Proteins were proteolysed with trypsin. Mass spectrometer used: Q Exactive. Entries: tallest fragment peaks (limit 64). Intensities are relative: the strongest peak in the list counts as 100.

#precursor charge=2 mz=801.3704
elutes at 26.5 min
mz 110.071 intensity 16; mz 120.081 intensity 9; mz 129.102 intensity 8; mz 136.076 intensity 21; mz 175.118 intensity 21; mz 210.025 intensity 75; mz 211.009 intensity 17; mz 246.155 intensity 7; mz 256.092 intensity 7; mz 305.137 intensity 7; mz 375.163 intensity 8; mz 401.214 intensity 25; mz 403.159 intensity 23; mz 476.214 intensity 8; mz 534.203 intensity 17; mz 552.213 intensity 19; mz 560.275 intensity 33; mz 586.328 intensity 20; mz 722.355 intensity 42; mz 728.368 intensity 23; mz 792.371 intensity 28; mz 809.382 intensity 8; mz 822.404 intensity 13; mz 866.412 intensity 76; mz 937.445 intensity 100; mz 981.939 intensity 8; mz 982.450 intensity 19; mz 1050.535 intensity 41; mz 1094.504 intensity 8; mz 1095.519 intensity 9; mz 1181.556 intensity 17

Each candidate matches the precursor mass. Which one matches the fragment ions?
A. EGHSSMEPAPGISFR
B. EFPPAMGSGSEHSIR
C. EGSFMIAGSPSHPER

Pick C, EGSFMIAGSPSHPER. A count of matched b and y ions gives 1 for A, 2 for B and 9 for C.

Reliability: 0.99
Fragment assignments: 110.071 imm. H, 120.081 imm. F, 175.118 y1+, 256.092 b3-H2O+, 401.214 y3+, 403.159 b4-H2O+, 534.203 b5-H2O+, 552.213 b5+, 722.355 y6+, 792.371 precursor-H2O++, 809.382 y7+, 866.412 y8+, 937.445 y9+, 1050.535 y10+, 1181.556 y11+